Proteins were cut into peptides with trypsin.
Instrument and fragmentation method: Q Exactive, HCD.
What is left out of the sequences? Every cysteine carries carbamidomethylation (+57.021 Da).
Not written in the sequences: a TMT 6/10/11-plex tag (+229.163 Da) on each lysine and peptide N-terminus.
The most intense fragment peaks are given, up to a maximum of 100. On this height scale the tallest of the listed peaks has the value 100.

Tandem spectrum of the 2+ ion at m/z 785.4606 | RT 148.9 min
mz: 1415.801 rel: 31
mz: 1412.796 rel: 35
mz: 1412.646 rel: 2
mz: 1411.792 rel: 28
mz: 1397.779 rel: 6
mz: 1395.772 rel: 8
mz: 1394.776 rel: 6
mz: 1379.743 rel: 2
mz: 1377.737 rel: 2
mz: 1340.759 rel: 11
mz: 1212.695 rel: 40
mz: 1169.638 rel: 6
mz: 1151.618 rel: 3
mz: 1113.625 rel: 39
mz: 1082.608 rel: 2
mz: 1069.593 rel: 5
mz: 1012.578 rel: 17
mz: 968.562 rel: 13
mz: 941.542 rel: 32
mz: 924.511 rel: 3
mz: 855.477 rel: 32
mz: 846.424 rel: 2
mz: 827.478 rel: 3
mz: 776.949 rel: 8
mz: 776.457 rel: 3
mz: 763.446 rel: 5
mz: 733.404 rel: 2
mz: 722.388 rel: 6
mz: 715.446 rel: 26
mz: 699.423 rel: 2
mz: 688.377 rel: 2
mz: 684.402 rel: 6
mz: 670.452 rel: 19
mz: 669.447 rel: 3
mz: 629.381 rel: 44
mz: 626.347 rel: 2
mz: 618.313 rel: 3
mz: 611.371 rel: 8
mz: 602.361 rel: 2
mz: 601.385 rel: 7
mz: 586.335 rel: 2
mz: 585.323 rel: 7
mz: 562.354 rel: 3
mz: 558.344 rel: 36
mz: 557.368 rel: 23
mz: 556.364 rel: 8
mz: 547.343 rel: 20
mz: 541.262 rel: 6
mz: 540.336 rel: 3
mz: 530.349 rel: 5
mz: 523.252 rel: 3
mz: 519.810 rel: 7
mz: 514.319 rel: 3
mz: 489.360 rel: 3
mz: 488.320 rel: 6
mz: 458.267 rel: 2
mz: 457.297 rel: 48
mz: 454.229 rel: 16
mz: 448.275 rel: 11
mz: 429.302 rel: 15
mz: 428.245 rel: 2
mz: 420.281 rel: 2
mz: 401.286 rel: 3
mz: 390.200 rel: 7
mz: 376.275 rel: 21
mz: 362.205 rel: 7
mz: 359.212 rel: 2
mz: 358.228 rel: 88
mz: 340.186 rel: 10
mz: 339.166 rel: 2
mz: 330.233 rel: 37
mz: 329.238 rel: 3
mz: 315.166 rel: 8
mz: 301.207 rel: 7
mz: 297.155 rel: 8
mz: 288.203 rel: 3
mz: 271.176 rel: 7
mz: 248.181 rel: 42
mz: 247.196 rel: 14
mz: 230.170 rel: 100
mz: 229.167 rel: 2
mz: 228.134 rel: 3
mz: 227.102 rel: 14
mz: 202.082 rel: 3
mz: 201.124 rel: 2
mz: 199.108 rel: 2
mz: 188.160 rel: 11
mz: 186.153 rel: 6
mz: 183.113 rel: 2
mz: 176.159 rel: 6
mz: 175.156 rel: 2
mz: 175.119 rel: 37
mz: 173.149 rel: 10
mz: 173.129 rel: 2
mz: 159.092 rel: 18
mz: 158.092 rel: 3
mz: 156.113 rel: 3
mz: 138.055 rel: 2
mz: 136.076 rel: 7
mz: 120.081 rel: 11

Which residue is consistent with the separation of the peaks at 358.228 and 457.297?
A difference of 99.069 is observed; it matches valine (V), residue mass 99.068.

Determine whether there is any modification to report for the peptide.
Modifications to report: none.

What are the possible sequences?
QVTAPELNSIIR - 99%

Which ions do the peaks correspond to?
- 175.119: y1
- 288.203: y2
- 401.286: y3
- 488.320: y4
- 602.361: y5
- 715.446: y6
- 941.542: y8
- 1012.578: y9
- 1113.625: y10
- 1212.695: y11
- 358.228: b1
- 457.297: b2
- 558.344: b3
- 629.381: b4
- 855.477: b6
- 968.562: b7
- 1082.608: b8
- 1169.638: b9
- 158.092: y1-NH3
- 271.176: y2-NH3
- 924.511: y8-NH3
- 540.336: b3-H2O
- 611.371: b4-H2O
- 1151.618: b9-H2O
- 330.233: a1
- 429.302: a2
- 530.349: a3
- 601.385: a4
- 827.478: a6
- 776.457: precursor-H2O++
- 776.949: precursor-NH3++
- 173.129: internal VT-CO
- 183.113: internal VT-H2O
- 199.108: internal PE-CO
- 201.124: internal VT
- 202.082: internal NS
- 227.102: internal PE
- 228.134: internal LN
- 297.155: internal LNS-H2O
- 315.166: internal LNS
- 340.186: internal PEL
- 454.229: internal PELN
- 541.262: internal PELNS
- 230.170: cleaved tag

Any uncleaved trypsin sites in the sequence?
No missed cleavages.

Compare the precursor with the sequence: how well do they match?
Error in ppm: -1.4 (calculated m/z 785.4617).